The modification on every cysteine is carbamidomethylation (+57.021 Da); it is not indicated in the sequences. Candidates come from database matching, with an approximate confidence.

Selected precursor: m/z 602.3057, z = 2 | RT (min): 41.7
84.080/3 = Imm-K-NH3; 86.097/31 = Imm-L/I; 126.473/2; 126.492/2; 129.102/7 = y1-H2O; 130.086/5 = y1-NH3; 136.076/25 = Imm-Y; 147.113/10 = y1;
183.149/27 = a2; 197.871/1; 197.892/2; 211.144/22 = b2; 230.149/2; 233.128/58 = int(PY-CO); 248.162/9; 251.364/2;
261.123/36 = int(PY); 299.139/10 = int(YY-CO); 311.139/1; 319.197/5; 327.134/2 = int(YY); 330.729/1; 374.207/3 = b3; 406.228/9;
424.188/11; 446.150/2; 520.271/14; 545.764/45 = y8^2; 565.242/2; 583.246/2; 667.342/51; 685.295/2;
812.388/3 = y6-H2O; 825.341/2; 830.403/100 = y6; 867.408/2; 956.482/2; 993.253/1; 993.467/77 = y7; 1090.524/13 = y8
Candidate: IPYTQQYYK
Confidence in the match: 98%
Formula: C58H82N12O16
Monoisotopic mass: 1202.5972 Da
Share of listed intensity explained: 79%
Cleavages seen: 4 of 8
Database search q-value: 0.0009
From protein: glucan endo-1,3-beta-D-glucosidase (SMACR_08055, A0A8S8ZNQ5)
Measured neutral mass: 1202.597 Da
Stretches of unproven order: T4-Y8

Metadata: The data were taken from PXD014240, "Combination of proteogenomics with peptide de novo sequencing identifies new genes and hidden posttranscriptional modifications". Sampled organism(s): Sordaria macrospora. Recorded for this sample: strain: R19027 (wild type); genotype: wild type; genome: PRJNA391581; material: mycelium; time: 7 days; medium: BMM liquid medium; method: trypsin digestion, pH 8. Protein digestion was performed with trypsin.